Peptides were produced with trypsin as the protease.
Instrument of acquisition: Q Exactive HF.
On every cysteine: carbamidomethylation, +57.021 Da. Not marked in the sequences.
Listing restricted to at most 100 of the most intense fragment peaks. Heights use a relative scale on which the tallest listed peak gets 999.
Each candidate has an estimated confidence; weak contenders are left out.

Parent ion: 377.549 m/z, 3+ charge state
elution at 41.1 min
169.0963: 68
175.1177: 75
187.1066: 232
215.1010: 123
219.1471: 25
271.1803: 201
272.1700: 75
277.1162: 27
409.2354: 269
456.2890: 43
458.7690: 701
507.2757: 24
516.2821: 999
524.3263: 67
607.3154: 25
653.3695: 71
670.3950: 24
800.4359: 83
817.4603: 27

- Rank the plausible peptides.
  VDVFELRPR
Match probability: 99%
Could also be: n/a

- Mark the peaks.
  175.1177 -> y1, 272.1700 -> y2, 271.1803 -> y4^2, 670.3950 -> y5, 817.4603 -> y6, 409.2354 -> y6^2, 458.7690 -> y7^2, 516.2821 -> y8^2, 215.1010 -> b2, 524.3263 -> y4-17, 653.3695 -> y5-17, 800.4359 -> y6-17, 507.2757 -> y8-18^2, 187.1066 -> a2, 277.1162 -> int. FE

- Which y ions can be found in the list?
  y1, y2, y4, y5, y6, y7 and y8.

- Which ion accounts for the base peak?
  m/z 516.2821 is y8^2: the last 8 residues (DVFELRPR), charge 2+.

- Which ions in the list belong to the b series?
  b2.